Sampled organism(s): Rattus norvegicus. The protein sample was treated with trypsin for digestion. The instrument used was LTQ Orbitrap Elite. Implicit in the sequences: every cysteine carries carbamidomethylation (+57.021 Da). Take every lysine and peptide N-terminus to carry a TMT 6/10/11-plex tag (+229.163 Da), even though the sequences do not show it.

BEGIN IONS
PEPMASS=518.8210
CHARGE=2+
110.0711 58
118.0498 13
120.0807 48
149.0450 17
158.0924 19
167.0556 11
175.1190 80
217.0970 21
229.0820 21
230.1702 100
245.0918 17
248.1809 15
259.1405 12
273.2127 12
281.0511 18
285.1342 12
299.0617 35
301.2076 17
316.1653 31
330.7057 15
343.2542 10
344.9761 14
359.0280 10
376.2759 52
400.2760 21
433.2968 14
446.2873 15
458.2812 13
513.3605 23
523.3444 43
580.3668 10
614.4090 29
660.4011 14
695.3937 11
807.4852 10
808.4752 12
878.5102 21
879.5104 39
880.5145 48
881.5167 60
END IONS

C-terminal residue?
Arginine (R)

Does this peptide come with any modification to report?
No, none to report.

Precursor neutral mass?
That works out to 1035.627 Da: (m/z − 1.00728) × 2.

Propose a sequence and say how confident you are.
AVLTFTR
Confidence: 98%

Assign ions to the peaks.
imm(F) (120.08), y1-17 (158.09), y1 (175.12), whole tag (230.17), y2-17 (259.14), a1 (273.21), b1 (301.21), b2 (400.28), b3 (513.36), b4 (614.41)